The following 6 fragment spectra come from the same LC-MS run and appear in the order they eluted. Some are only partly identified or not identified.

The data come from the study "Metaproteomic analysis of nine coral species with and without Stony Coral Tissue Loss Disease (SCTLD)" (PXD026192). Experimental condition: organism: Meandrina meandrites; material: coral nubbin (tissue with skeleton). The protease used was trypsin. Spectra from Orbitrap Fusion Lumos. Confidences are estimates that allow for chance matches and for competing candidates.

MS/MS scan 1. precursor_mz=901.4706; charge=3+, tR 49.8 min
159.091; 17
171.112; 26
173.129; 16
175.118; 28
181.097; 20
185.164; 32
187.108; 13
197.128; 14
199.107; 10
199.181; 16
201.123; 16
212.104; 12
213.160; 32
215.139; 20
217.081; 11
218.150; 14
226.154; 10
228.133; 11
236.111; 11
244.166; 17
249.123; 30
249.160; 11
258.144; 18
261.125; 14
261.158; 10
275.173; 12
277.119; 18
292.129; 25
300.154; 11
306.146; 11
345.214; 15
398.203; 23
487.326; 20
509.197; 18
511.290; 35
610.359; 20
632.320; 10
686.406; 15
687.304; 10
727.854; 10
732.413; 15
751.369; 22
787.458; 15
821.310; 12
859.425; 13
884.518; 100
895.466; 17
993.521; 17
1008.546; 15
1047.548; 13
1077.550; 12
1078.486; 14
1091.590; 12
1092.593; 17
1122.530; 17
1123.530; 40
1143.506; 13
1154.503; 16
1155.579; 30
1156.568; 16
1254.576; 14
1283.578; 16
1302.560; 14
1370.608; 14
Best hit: KIAQQYYLM(+15.99)YQEEIPTAQLVQK via the M+1 peak, high
Formula: C123H193N29O37S | Observed mass: 2701.390 Da (M+1 peak)
Fragment assignments: 275.173: y2, 487.326: y4, 244.166: y4²⁺, 787.458: y7, 884.518: y8, 732.413: b6, 895.466: b7, 1008.546: b8, 1155.579: b9, 258.144: y2-NH3, 1122.530: y18-NH3²⁺, 1091.590: b9-CH4SO, 398.203: PTAQ internal, 511.290: PTAQL internal, 610.359: PTAQLV internal, 1092.593: b9-CH4SO isotope

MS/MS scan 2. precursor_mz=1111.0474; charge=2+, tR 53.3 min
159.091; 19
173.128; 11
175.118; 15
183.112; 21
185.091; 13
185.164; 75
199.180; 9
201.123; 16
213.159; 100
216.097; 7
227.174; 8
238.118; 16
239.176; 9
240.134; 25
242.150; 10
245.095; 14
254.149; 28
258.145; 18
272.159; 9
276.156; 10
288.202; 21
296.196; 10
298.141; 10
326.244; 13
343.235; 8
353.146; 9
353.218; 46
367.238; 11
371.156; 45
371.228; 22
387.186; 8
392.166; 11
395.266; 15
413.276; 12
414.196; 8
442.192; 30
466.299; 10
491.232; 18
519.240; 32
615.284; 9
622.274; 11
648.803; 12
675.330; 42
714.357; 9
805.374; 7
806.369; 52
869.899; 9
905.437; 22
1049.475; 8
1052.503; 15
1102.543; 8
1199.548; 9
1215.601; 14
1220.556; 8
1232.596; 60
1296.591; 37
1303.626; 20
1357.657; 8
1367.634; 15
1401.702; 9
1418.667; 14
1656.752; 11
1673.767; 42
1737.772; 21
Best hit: unknown
Observed mass: 2220.080 Da

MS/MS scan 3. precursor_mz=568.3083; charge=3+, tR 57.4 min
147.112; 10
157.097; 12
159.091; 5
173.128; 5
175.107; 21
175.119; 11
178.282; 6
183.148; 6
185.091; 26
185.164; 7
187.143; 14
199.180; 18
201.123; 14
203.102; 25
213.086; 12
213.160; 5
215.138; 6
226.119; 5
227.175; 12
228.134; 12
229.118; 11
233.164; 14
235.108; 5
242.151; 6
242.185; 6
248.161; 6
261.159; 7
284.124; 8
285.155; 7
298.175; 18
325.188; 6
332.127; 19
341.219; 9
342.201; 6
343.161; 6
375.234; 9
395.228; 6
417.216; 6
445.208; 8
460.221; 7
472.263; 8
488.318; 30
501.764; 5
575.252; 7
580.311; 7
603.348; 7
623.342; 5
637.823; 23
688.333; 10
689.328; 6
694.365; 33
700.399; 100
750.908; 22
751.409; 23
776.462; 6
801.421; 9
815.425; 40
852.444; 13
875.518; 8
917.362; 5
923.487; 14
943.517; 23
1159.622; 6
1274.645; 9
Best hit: TTILDCLKDPDISIR, very high
Formula: C73H127N19O25S | Observed mass: 1701.903 Da
Fragment assignments: 175.119: y1, 375.234: y3, 488.318: y4, 603.348: y5, 700.399: y6, 815.425: y7, 943.517: y8, 472.263: y8²⁺, 1159.622: y10, 580.311: y10²⁺, 1274.645: y11, 637.823: y11²⁺, 694.365: y12²⁺, 750.908: y13²⁺, 801.421: y14²⁺, 203.102: b2, 185.091: b2-H2O, 298.175: b3-H2O, 175.107: a2, 173.128: IS-CO internal, 187.143: TI-CO internal, 199.180: IL-CO internal, 201.123: IS internal, 213.086: DP internal, 215.138: TI internal, 227.175: IL internal, 229.118: LD internal, 242.185: LK internal, 332.127: LDC internal, 342.201: ILD internal, 445.208: ILDC internal, 460.221: DCLK internal, 751.409: y13²⁺ isotope

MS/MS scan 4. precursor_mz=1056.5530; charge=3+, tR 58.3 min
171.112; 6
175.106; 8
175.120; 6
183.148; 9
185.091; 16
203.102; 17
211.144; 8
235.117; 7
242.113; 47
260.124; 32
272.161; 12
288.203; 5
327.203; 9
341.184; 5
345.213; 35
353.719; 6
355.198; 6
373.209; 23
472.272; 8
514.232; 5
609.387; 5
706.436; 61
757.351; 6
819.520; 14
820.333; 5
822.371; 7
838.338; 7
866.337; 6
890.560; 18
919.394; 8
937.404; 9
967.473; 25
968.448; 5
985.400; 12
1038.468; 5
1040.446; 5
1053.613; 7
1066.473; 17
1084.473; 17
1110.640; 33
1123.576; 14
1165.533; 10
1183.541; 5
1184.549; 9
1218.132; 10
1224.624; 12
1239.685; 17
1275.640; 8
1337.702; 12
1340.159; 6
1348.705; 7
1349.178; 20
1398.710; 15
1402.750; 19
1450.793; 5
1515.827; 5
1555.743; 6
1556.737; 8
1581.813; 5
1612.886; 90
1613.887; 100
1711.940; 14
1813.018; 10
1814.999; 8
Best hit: TTGIVLDSGDGVSH(+15.99)TVPIYEGYALPHAILR, moderate
Observed mass: 3166.637 Da
Fragment assignments: 175.120: y1, 288.203: y2, 609.387: y5, 706.436: y6, 353.719: y6²⁺, 819.520: y7, 890.560: y8, 1053.613: y9, 1110.640: y10, 1239.685: y11, 1402.750: y12, 1515.827: y13, 1612.886: y14, 1711.940: y15, 1813.018: y16, 1348.705: y25²⁺, 203.102: b2, 260.124: b3, 373.209: b4, 472.272: b5, 1555.743: b16, 345.213: y6-NH3²⁺, 1340.159: y25-NH3²⁺, 185.091: b2-H2O, 242.113: b3-H2O, 355.198: b4-H2O, 175.106: a2, 171.112: GI internal, 183.148: PI-CO internal, 211.144: PI internal, 235.117: PH internal, 272.161: TGI internal, 1556.737: b16 isotope, 1613.887: y14 isotope

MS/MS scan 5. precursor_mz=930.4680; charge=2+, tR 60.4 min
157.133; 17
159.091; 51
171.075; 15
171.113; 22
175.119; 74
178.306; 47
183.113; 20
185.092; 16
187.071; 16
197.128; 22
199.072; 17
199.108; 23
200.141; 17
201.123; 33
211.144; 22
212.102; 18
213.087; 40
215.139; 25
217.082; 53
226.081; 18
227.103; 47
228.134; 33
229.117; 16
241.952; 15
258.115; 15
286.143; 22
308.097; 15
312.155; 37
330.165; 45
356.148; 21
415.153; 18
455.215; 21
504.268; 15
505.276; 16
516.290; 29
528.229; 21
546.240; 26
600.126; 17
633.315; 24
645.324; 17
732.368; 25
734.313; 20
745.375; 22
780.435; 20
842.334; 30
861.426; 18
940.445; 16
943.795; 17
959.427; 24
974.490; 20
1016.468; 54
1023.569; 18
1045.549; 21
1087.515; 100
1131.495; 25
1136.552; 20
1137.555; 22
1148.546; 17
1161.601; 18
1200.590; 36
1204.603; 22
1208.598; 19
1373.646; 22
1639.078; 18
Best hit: TDLSEILPEEVEEEVK via the M+1 peak, very high
Formula: C80H131N17O33 | Observed mass: 1858.921 Da (M+1 peak)
Fragment assignments: 504.268: y4, 633.315: y5, 732.368: y6, 861.426: y7, 1087.515: y9, 1200.590: y10, 217.082: b2, 330.165: b3, 546.240: b5, 199.072: b2-H2O, 312.155: b3-H2O, 528.229: b5-H2O, 1208.598: b11-H2O, 356.148: PEE internal, 455.215: PEEV internal, 505.276: y4 isotope

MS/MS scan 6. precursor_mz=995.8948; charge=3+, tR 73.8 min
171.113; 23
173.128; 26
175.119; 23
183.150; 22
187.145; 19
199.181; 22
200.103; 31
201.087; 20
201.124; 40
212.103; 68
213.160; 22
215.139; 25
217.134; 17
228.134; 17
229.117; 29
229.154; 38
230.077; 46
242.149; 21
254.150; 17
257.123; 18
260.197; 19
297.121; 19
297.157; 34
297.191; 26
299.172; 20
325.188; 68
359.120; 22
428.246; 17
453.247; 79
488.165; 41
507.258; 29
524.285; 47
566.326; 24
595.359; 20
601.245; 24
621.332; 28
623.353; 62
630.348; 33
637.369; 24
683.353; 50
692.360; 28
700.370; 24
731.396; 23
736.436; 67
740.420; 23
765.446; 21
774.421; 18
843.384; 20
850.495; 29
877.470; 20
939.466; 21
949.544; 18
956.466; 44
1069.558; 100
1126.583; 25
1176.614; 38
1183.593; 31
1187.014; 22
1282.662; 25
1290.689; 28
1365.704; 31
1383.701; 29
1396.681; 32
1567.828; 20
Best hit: NDEELNKLLGGVTIAQGGVLPNIQAVLLP, high
Formula: C133H225N35O42 | Observed mass: 2984.663 Da | Peptide ends: one end was not made by the enzyme
Fragment assignments: 229.154: y2, 230.077: b2, 359.120: b3, 488.165: b4, 601.245: b5, 843.384: b7, 956.466: b8, 1069.558: b9, 1126.583: b10, 1183.593: b11, 1282.662: b12, 1383.701: b13, 692.360: b13²⁺, 1567.828: b15, 850.495: y8-NH3, 1365.704: b13-H2O, 683.353: b13-H2O²⁺, 228.134: LGG internal, 257.123: AQG internal, 299.172: QAV internal, 325.188: LPN internal, 453.247: PNIQ internal, 524.285: PNIQA internal, 623.353: PNIQAV internal